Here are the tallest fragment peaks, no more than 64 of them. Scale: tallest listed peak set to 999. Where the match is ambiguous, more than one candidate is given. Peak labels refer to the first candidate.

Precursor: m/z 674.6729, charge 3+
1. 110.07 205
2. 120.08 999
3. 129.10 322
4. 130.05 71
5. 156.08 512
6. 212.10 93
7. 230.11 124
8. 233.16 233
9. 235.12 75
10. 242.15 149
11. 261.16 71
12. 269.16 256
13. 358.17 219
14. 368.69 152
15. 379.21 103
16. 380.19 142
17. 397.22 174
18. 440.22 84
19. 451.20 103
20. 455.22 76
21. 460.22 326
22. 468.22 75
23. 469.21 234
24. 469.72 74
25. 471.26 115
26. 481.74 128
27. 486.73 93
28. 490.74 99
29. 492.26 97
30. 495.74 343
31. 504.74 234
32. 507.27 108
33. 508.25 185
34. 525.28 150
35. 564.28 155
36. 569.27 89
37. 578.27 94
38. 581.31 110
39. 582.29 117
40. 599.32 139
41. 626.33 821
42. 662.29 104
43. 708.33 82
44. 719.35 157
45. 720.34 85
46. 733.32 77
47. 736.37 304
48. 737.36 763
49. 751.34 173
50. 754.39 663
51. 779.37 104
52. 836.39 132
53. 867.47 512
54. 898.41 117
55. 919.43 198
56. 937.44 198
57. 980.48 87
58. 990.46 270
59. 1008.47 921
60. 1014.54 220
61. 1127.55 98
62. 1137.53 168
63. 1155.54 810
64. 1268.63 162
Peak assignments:
- 110.07: H immonium
- 120.08: F immonium
- 130.05: b1
- 156.08: y1
- 212.10: int. QT-H2O
- 230.11: int. QT
- 233.16: int. FI-CO
- 235.12: int. PH
- 242.15: int. IQ
- 261.16: int. FI
- 269.16: y2
- 358.17: int. QTQ
- 368.69: y6-H2O++
- 379.21: y3-H2O
- 380.19: y3-NH3
- 397.22: y3
- 460.22: b9-H2O++
- 471.26: int. IQTQ
- 492.26: b4
- 495.74: b10-H2O++
- 504.74: b10++
- 507.27: y4-H2O
- 508.25: y4-NH3
- 525.28: y4
- 569.27: b11-H2O++
- 578.27: b11++
- 626.33: y5
- 708.33: b6
- 736.37: y6-H2O
- 737.36: y6-NH3
- 754.39: y6
- 779.37: b7
- 836.39: b8
- 867.47: y7
- 919.43: b9-H2O
- 937.44: b9
- 980.48: a10
- 990.46: b10-H2O
- 1008.47: b10
- 1014.54: y8
- 1127.55: a11
- 1137.53: b11-H2O
- 1155.54: b11
- 1268.63: b12
First choice: [Acetyl]-SKPHSEAGTAFIQTQQLH - very likely; or SK[Acetyl]PHSEAGTAFIQTQQLH - long shot
Modified residues: acetylation on the N-terminus
Precursor mass error: +0.1 ppm
Matched intensity: 82%
Cleavages seen: 14 of 17
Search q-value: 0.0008
Species: Homo sapiens

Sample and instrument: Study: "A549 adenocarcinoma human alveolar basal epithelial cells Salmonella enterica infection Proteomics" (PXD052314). Species listed for the study: Escherichia coli and Homo sapiens. The sample: strain: A549; material: cells. Proteolytic digestion was not part of the sample preparation. Fragment spectra were generated by HCD and measured on Orbitrap Exploris 480.